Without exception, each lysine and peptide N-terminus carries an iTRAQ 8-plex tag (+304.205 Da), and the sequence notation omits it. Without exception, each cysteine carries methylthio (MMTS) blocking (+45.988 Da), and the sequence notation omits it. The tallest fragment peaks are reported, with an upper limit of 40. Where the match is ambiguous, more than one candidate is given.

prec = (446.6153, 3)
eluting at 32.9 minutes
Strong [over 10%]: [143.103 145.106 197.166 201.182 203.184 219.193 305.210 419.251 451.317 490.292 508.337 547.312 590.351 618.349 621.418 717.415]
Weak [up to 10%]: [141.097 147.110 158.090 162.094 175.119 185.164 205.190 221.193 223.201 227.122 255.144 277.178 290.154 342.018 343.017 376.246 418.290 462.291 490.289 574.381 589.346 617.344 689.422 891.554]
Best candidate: NAGAVIGK (0.99)
PTMs: only the fixed ones
Matched intensity: 67%
Backbone bonds with an ion: 7 of 7
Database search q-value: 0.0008
Protein match: Heterogeneous nuclear ribonucleoprotein K (HNRNPK, P61978)
Protein positions: 53-60
Taxon: Homo sapiens
Measured neutral mass: 1336.824 Da
Peak annotations: y1 (451.317); y2 (508.337); y3 (621.418); b1 (419.251); b2 (490.292); b3 (547.312); b4 (618.349); b5 (717.415); a2 (462.291); a4 (590.351); a5 (689.422); cleaved tag (305.210)

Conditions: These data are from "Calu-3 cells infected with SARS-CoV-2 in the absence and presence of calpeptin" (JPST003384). The sample was obtained from Homo sapiens. Conditions of this sample: strain: Calu-3; material: cells. The digest was prepared with trypsin. Instrument of acquisition: TripleTOF 5600.